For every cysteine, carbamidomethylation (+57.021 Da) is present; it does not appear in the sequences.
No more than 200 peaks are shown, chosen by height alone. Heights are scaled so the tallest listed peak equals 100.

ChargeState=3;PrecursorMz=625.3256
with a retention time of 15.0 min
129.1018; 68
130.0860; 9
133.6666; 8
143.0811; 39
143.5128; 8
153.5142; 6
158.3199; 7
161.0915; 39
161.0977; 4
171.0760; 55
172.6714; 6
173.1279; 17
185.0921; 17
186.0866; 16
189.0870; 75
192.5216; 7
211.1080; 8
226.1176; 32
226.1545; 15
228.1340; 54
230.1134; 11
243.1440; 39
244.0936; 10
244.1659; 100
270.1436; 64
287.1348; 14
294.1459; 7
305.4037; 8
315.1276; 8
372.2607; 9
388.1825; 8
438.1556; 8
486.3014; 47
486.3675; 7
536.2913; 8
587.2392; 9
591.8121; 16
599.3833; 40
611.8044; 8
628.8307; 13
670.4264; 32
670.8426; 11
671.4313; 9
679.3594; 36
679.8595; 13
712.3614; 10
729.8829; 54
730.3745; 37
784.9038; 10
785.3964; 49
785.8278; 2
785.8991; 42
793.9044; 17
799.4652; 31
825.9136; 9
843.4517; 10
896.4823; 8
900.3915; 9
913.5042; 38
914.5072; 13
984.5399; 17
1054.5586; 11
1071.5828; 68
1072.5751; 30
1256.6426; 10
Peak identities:
- y(2), 244.1659
- y(3), 372.2607
- y(4), 486.3014
- y(5), 599.3833
- y(6), 670.4264
- y(7), 799.4652
- y(8), 913.5042
- y(9), 984.5399
- y(10), 1071.5828
- y(10)²⁺, 536.2913
- y(12), 1256.6426
- y(12)²⁺, 628.8307
- y(13)²⁺, 679.3594
- y(14)²⁺, 729.8829
- y(15)²⁺, 793.9044
- y(16)²⁺, 843.4517
- b(2), 189.0870
- y(1)-H2O, 129.1018
- y(1)-NH3, 130.0860
- y(2)-H2O, 226.1545
- y(8)-NH3, 896.4823
- y(10)-NH3, 1054.5586
- y(11)-NH3²⁺, 591.8121
- y(13)-NH3²⁺, 670.8426
- y(15)-H2O²⁺, 784.9038
- y(15)-NH3²⁺, 785.3964
- b(2)-H2O, 171.0760
- b(3)-H2O, 270.1436
- a(2), 161.0915
- int(GQ), 186.0866
- int(VQ), 228.1340
- int(QT), 230.1134
- int(NK), 243.1440
- int(NE), 244.0936
- int(TGQ), 287.1348
- int(ANE), 315.1276
- int(QTTG), 388.1825
- y(6)+i, 671.4313
- y(13)²⁺+i, 679.8595
- y(15)-NH3²⁺+i, 785.8991
- y(8)+i, 914.5072
Ranking:
#1 STVQTTGQSANEAINKPK | 0.99
Elemental formula: C77H132N24O30 | Calculated monoisotopic mass: 1872.9541 Da | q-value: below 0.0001 | From protein: DNA-directed RNA polymerase subunit beta (PHATRDRAFT_9235, B7FQD9) | Taxon: Phaeodactylum tricornutum | Stretches of unproven order: S1-T2, G7-Q8, P17-K18

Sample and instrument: Sample from Phaeodactylum tricornutum. The sample: material: cells. Protease used: trypsin. Instrument = Q Exactive Plus.